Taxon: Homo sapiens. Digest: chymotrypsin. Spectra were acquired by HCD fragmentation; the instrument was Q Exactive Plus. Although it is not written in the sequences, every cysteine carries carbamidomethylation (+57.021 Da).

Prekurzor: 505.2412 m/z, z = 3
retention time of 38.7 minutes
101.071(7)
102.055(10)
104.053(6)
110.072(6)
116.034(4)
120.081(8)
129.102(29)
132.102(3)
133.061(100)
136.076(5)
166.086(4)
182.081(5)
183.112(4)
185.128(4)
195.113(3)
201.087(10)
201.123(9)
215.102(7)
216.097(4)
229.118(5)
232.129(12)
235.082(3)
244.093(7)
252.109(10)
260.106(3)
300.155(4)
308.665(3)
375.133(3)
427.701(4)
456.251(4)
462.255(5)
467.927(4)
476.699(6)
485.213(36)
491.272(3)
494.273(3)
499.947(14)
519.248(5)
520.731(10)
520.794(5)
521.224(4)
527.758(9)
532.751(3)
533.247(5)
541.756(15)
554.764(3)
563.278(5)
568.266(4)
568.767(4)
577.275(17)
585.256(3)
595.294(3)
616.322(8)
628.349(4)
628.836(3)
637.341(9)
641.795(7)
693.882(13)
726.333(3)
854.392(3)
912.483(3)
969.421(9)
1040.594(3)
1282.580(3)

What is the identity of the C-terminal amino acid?
N (asparagine).

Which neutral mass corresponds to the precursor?
With 1.00728 as the proton mass, (m/z − 1.00728) × 3 = 1512.702 Da.

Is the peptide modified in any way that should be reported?
No, none to report.

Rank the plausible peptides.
{"NHKGSAMQDLAEVN": "confident"}

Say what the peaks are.
* 101.071 = Imm-Q
* 102.055 = Imm-E
* 104.053 = Imm-M
* 110.072 = Imm-H
* 116.034 = y_1-NH3
* 133.061 = y_1
* 185.128 = LA internal
* 201.087 = AE internal
* 201.123 = DL-CO internal
* 215.102 = y_2-NH3
* 216.097 = GSA internal
* 229.118 = DL internal
* 232.129 = y_2
* 235.082 = b_2-NH3
* 244.093 = QD internal
* 252.109 = b_2
* 260.106 = MQ internal
* 300.155 = DLA internal
* 375.133 = MQD internal
* 427.701 = b_8^2
* 476.699 = b_9-NH3^2
* 485.213 = b_9^2
* 532.751 = b_10-H2O^2
* 533.247 = b_10-NH3^2
* 541.756 = b_10^2
* 568.266 = b_11-H2O^2
* 568.767 = b_11-H2O^2 13C
* 577.275 = b_11^2
* 595.294 = b_6
* 641.795 = b_12^2
* 726.333 = b_7
* 854.392 = b_8
* 969.421 = b_9
* 1282.580 = b_12

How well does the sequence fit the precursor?
Against the calculated m/z of 505.2403, the error is +1.8 ppm.

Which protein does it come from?
AP-1 complex subunit gamma-1 (AP1G1, O43747), residues 801 to 814.

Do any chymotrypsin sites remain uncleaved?
1, namely after L10.